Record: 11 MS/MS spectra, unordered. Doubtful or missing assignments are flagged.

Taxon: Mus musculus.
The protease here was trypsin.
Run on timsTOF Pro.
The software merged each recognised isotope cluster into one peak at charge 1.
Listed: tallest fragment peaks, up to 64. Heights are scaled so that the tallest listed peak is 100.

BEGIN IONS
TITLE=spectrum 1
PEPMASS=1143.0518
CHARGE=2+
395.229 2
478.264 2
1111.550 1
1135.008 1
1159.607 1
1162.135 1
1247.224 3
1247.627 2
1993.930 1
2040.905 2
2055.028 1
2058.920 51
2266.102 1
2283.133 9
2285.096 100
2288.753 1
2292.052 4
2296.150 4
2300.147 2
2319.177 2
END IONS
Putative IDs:
* LIPEM[+15.9949]DQVFTEVEM[+15.9949]TTLEK (60%)
* none of these (40%)
Explained peaks: 2058.92 = y17; 2040.91 = y17-H2O; 2285.10 = p

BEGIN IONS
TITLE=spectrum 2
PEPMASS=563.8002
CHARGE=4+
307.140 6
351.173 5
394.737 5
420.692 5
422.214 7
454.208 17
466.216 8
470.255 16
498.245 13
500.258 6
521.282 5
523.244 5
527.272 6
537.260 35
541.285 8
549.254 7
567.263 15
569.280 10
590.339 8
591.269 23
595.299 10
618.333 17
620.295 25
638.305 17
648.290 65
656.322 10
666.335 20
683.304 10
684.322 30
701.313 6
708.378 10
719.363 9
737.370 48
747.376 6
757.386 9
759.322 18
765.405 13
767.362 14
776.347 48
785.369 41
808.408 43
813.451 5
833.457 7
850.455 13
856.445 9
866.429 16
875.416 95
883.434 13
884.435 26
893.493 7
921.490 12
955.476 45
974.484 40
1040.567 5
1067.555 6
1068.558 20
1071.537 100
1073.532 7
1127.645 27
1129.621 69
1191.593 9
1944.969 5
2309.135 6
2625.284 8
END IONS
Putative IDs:
* FAAAHWTVALLPVVQGHFC[+57.0215]K (99%)
Explained peaks: 307.14 = y2 +C[+57.0215]K; 454.21 = y3 +F; 591.27 = y4 +H; 648.29 = y5 +G; 776.35 = y6 +Q; 875.42 = y7 +V; 974.48 = y8 +V; 1071.54 = y9 +P; 498.25 = b5; 684.32 = b6 +W; 785.37 = b7 +T; 884.44 = b8 +V; 955.48 = b9 +A; 1068.56 = b10 +L; 759.32 = y6-NH3; 767.36 = b7-H2O; 866.43 = b8-H2O; 856.45 = a8; 1040.57 = a10; 351.17 = int AAAH; 422.21 = int VQGH; 466.22 = int AAHW; 618.33 = int PVVQGH

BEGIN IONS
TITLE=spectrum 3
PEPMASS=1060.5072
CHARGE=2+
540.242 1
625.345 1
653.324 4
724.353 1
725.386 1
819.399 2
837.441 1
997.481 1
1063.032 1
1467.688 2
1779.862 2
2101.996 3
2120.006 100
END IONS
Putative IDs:
* AGPDAAGIALYSHEDVC[+57.0215]VFK (90%)
Explained peaks: 1467.69 = y12; 819.40 = y14++ +GI; 1779.86 = y16 +AA; 540.24 = b7; 653.32 = b8 +I; 724.35 = b9 +A; 837.44 = b10 +L; 2120.01 = p

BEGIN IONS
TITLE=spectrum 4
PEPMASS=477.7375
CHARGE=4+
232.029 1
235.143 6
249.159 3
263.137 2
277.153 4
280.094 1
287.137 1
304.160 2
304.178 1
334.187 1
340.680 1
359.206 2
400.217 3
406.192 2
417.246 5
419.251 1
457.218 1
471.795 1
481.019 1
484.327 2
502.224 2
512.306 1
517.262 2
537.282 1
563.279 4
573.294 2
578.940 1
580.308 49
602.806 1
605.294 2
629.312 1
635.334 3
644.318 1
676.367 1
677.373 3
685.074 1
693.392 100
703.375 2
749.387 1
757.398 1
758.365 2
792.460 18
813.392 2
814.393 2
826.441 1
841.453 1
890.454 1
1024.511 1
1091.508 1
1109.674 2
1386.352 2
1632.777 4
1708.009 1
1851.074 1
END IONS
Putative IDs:
* LM[+15.9949]HFVNSLHNYIM[+15.9949]TR (90%)
Explained peaks: 813.39 = y6; 644.32 = b5; 758.37 = b6 +N; 605.29 = b10++; 1632.78 = b13 +YIM[+15.9949]; 359.21 = y3-CH4SO; 334.19 = b3-CH4SO

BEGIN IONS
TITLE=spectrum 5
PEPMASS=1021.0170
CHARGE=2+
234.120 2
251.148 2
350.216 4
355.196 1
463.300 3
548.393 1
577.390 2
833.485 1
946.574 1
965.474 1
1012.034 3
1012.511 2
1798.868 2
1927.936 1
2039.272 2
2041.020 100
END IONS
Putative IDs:
* IHVLLEQLC[+57.0215]HYFDEPK (90%)
Explained peaks: 1927.94 = y15; 251.15 = b2 +IH; 350.22 = b3 +V; 463.30 = b4 +L; 833.49 = b7 +LEQ; 946.57 = b8 +L; 355.20 = y3-H2O; 1012.51 = p-NH3++; 2041.02 = p

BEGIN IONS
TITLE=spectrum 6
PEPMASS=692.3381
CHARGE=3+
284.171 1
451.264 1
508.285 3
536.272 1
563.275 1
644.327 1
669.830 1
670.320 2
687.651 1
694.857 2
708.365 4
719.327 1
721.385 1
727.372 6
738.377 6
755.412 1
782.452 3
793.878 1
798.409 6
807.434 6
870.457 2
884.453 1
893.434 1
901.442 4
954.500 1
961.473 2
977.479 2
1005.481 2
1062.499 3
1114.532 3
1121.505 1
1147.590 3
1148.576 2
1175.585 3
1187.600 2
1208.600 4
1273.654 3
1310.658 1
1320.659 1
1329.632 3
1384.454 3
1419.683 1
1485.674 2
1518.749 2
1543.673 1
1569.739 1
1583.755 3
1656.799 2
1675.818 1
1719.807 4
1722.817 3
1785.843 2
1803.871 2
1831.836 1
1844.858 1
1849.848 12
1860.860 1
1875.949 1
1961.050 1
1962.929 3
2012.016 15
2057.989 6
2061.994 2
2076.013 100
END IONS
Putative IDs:
* TIQHVEVFC[+57.0215]YASQDLHK (90%)
Explained peaks: 284.17 = y2 +HK; 727.37 = y6; 798.41 = y7 +A; 961.47 = y8 +Y; 1121.51 = y9 +C[+57.0215]; 1860.86 = y15; 708.37 = b6; 807.43 = b7 +V; 954.50 = b8 +F; 1114.53 = b9 +C[+57.0215]

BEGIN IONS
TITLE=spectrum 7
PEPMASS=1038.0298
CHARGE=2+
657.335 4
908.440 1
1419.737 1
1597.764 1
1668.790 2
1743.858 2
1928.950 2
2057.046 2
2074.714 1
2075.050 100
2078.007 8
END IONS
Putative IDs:
* AFLSTHPHTETVFEAFLK (90%)
Explained peaks: 1743.86 = y15; 657.34 = b6; 1597.76 = b14; 1668.79 = b15 +A; 908.44 = b16++ +F; 1928.95 = b17 +L; 2075.05 = p

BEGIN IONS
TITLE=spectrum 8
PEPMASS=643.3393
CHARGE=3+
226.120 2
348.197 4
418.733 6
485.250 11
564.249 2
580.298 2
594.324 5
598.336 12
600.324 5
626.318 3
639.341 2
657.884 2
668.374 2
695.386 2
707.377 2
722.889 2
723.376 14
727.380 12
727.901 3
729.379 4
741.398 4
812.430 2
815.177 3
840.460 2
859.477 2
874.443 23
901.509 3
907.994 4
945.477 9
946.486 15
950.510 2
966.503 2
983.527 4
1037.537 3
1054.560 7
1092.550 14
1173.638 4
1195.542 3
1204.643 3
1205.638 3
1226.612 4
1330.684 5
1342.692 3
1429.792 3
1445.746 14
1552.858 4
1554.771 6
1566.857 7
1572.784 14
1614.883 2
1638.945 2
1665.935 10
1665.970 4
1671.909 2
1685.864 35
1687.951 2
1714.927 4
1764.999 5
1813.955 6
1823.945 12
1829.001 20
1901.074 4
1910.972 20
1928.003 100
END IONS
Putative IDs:
* NKIETHLFAFEIYFR (99%)
Explained peaks: 485.25 = y3 +YFR; 598.34 = y4 +I; 727.38 = y5 +E; 874.44 = y6 +F; 945.48 = y7 +A; 1092.55 = y8 +F; 1205.64 = y9 +L; 1342.69 = y10 +H; 1572.78 = y12 +ET; 1685.86 = y13 +I; 1813.96 = y14 +K; 723.38 = b6; 418.73 = b7++ +L; 983.53 = b8 +F; 1054.56 = b9 +A; 1330.68 = b11 +FE; 594.32 = y9-H2O++; 1554.77 = y12-H2O; 226.12 = b2-NH3; 966.50 = b8-NH3; 1037.54 = b9-NH3; 695.39 = a6; 1928.00 = p

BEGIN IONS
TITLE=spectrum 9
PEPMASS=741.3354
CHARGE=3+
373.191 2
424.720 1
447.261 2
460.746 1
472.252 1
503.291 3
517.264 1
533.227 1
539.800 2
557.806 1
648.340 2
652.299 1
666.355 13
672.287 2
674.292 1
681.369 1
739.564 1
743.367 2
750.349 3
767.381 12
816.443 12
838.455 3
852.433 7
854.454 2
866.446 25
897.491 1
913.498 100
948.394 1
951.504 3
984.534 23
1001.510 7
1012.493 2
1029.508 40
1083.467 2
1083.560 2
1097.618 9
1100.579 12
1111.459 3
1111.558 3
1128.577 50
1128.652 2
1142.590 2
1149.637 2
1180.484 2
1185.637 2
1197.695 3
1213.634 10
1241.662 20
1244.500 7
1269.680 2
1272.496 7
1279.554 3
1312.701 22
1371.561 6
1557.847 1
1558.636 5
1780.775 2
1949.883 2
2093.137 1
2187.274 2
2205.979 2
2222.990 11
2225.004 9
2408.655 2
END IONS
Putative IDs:
* C[+57.0215]LVAHHDDYC[+57.0215]VWYSLQR (90%)
Explained peaks: 503.29 = y4; 666.36 = y5 +Y; 852.43 = y6 +W; 951.50 = y7 +V; 373.19 = b3 +C[+57.0215]LV; 948.39 = b8; 1111.46 = b9 +Y; 648.34 = y5-H2O; 1083.47 = a9

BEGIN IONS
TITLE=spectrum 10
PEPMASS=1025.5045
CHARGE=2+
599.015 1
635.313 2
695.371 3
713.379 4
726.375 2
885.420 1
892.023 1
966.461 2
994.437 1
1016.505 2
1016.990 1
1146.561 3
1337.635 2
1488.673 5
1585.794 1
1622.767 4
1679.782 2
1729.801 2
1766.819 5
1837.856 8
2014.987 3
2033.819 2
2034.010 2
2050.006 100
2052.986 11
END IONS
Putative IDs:
* LVASGPSTPVFETEGSAGTSR (90%)
Explained peaks: 635.31 = y7; 994.44 = y10 +ETE; 1337.64 = y13 +PVF; 1622.77 = y16 +PST; 1679.78 = y17 +G; 1766.82 = y18 +S; 1837.86 = y19 +A; 713.38 = b8; 695.37 = b8-H2O; 1016.51 = p-H2O++; 1016.99 = p-NH3++; 2050.01 = p

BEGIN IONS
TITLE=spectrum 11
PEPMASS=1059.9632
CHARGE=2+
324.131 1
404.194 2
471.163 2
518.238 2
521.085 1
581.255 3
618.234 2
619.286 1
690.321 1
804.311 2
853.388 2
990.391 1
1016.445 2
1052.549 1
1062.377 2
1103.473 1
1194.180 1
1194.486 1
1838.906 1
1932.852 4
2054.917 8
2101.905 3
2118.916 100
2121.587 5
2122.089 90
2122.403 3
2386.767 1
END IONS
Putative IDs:
* DAHM[+15.9949]FWWLYYATNPC[+57.0215]K (90%)
Explained peaks: 404.19 = y3 +PC[+57.0215]K; 518.24 = y4 +N; 619.29 = y5 +T; 690.32 = y6 +A; 853.39 = y7 +Y; 1016.45 = y8 +Y; 1932.85 = y14; 324.13 = b3 +DAH; 471.16 = b4 +M[+15.9949]; 618.23 = b5 +F; 804.31 = b6 +W; 990.39 = b7 +W; 1103.47 = b8 +L; 2118.92 = p